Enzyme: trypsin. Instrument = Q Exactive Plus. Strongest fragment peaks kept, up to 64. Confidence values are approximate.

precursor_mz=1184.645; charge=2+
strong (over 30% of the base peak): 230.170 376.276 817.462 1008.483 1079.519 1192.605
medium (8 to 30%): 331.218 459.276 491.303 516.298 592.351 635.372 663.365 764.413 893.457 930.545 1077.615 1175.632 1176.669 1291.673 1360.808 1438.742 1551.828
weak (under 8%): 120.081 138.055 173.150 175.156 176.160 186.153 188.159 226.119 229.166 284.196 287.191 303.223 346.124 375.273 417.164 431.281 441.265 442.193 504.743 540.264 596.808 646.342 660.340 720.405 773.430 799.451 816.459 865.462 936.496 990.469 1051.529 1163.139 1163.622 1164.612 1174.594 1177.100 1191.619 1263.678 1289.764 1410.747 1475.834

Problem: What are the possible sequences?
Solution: [TMT6plex]-TQGFTEDAIVFLPQTDK[TMT6plex] (prob. 0.99)

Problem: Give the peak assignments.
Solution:
120.08,immonium F
226.12,internal PQ
230.17,cleaved tag
284.20,internal AIV
303.22,a1
331.22,b1
346.12,internal TED
376.28,y1
417.16,internal TEDA
431.28,a2
441.27,b2-H2O
442.19,internal PQTD
459.28,b2
491.30,y2
516.30,b3
592.35,y3
635.37,a4
646.34,b4-NH3
663.37,b4
720.41,y4
764.41,b5
799.45,y5-H2O
817.46,y5
865.46,a6
893.46,b6
930.55,y6
990.47,b7-H2O
1008.48,b7
1051.53,a8
1077.62,y7
1079.52,b8
1164.61,a9
1174.59,b9-H2O
1175.63,p-H2O++
1192.61,b9
1263.68,a10
1289.76,y9
1291.67,b10
1360.81,y10
1410.75,a11
1438.74,b11
1475.83,y11
1551.83,b12

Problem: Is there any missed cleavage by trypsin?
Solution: Zero.

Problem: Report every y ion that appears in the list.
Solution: y1, y2, y3, y4, y5, y6, y7, y9, y10 and y11.

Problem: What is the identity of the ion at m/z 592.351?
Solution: m/z 592.351 is due to y3, that is, the last 3 residues (TDK), charge 1+.